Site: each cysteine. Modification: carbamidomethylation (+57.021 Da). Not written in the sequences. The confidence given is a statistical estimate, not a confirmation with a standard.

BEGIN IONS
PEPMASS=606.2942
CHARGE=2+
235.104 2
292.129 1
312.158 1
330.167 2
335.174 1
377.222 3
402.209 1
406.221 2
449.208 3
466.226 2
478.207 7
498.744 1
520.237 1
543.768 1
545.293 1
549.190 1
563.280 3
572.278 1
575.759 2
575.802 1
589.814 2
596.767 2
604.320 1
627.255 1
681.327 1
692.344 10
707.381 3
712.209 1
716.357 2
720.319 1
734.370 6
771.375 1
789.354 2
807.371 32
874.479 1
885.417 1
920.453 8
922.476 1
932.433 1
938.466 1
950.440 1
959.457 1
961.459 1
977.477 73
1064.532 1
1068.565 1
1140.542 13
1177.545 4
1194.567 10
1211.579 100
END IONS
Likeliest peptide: AYGLDK[+86.0368]SEDK
Estimated confidence: 90%
PTMs: hydroxyisobutyrylation on K6
Chemical formula: C52H82N12O21
Calculated monoisotopic mass: 1210.5717 Da
Matched intensity: 81%
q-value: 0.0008
From protein: Stress-70 protein, mitochondrial (Hspa9, P38647)
Measured neutral mass: 1210.574 Da
Specificity: one end was not made by the enzyme
Order not shown by the fragments: S7-E8, D9-K10
Peak labels:
ion	m/z
y4	478.21
y5	692.34
y6	807.37
y7	920.45
y8	977.48
y9	1140.54
b2	235.10
b3	292.13
b5	520.24
b6	734.37
b8	950.44
y6-H2O	789.35
y8-H2O	959.46
b6-H2O	716.36
b8-H2O	932.43
p	1211.58
internal-DK[+86.0368]	330.17

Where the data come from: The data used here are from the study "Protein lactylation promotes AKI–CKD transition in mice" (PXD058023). The origin of the sample is Mus musculus. Sample conditions: material: kidney. The sample was digested using trypsin. Instrument | timsTOF Pro. Where isotope peaks gave a fragment's charge, it was converted to its singly charged m/z.